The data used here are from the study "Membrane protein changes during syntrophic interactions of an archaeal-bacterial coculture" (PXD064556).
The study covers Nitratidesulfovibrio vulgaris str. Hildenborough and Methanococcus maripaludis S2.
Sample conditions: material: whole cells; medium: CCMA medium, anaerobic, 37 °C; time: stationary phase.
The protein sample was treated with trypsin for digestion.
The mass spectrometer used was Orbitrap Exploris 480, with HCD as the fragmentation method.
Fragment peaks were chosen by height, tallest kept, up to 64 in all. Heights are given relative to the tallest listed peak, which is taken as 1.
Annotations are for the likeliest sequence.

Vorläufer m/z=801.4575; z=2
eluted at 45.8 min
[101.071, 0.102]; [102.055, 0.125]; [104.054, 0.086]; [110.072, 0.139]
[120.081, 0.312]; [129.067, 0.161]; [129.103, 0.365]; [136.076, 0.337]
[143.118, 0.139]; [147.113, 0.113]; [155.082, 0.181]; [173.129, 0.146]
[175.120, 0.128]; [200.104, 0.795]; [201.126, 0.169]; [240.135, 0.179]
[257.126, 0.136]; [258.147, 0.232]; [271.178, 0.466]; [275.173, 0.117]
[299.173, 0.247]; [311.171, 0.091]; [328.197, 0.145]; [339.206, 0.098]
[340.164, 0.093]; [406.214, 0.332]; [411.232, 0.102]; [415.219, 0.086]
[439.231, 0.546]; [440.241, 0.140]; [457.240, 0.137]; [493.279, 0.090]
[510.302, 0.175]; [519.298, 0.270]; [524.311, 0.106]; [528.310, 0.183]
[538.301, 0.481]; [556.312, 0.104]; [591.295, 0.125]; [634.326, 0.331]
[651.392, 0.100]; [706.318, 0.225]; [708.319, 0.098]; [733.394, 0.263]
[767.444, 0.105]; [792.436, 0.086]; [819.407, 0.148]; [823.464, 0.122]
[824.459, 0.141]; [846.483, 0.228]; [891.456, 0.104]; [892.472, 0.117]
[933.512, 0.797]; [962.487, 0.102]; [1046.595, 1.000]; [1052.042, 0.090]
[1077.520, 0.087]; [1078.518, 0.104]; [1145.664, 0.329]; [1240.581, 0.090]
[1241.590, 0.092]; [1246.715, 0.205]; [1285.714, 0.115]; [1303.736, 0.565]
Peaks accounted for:
m/z 147.113: y1 +K
m/z 275.173: y2 +Q
m/z 406.214: y3 +M
m/z 519.298: y4 +I
m/z 634.326: y5 +D
m/z 733.394: y6 +V
m/z 846.483: y7 +L
m/z 933.512: y8 +S
m/z 1046.595: y9 +I
m/z 1145.664: y10 +V
m/z 1246.715: y11 +T
m/z 1303.736: y12 +G
m/z 129.067: b2 +AG
m/z 200.104: b3 +A
m/z 299.173: b4 +V
m/z 457.240: b6 +GT
m/z 556.312: b7 +V
m/z 129.103: y1-18
m/z 258.147: y2-17
m/z 1285.714: y12-18
m/z 439.231: b6-18
m/z 538.301: b7-18
m/z 651.392: b8-18
m/z 101.071: a2
m/z 271.178: a4
m/z 173.129: internal TV-28
m/z 201.126: internal TV
m/z 415.219: internal SLVD
m/z 104.054: M immonium
Peptide matches:
  AGAVGTVISLVDIMQK, 99%
Mods: none | Chemical formula: C70H124N18O22S | Calculated monoisotopic mass: 1600.8858 Da | Precursor error: +9.1 ppm | Matched intensity: 65% | Backbone bonds with an ion: 14 of 15 | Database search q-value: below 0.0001 | Species: Nitratidesulfovibrio vulgaris
Likely also present: APELLLEGPLQYDAAIDMDVAR [z=3] - y1 175.120, b5 524.311, y5 591.295, y6 706.318, y7 819.407, b8 823.464